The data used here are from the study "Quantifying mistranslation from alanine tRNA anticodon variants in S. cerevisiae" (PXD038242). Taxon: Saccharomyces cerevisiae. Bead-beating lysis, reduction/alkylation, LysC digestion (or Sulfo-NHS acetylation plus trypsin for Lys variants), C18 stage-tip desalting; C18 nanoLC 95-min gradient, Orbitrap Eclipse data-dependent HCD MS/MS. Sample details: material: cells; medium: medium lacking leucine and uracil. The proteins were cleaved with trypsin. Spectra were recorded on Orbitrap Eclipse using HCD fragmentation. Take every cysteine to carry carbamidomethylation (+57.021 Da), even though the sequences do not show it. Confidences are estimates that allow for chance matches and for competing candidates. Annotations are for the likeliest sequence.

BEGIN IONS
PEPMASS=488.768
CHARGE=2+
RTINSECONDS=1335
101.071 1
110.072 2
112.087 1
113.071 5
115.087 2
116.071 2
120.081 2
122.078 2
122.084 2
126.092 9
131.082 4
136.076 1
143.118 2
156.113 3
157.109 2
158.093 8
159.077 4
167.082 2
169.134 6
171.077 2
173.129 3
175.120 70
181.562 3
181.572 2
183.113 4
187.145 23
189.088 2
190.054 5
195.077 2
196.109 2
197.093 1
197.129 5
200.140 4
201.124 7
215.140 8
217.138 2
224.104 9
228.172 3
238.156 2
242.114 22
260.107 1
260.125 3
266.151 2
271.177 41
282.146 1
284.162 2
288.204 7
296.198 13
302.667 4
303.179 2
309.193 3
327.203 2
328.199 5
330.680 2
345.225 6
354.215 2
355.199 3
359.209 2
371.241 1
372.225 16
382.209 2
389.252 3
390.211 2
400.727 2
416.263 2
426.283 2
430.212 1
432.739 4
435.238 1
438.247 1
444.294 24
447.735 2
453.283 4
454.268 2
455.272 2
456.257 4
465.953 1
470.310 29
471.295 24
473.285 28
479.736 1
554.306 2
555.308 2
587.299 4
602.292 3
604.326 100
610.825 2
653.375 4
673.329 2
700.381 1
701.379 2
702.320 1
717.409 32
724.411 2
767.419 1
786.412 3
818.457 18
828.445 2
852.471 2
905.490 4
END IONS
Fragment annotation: y1 +R at 175.120, y2 +K(ac) at 345.225, y3 +Q at 473.285, y4 +M at 604.326, y4^2 at 302.667, y5 +I at 717.409, y5^2 at 359.209, y6 +T at 818.457, y7 +S at 905.490, b2 +AS at 159.077, b3 +T at 260.125, y1-18 at 157.109, y1-17 at 158.093, y2-17 at 328.199, y3-18 at 455.272, y3-17 at 456.257, y4-17 at 587.299, y5-17 at 700.381, y6-18^2 at 400.727, b3-18 at 242.114, b4-18 at 355.199, a2 at 131.082, internal ST-18 at 171.077, internal TI-28 at 187.145, internal ST at 189.088, internal TI-18 at 197.129, internal TI at 215.140, internal MQ at 260.107, internal MQK(ac) at 430.212, imm. Q at 101.071, imm. R-17 at 112.087, imm. K(ac)-17 at 126.092, imm. K(ac) at 143.118
Proposed sequence: ASTIMQK(ac)R 0.99
PTMs: acetylation on K7 | Backbone bonds with an ion: 7 of 7 | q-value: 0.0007 | From protein: Thioredoxin reductase 1 (TRR1, P29509) | Residues: 191-198 | Taxon: Saccharomyces cerevisiae | Measured neutral mass: 975.521 Da | Order taken from the database: none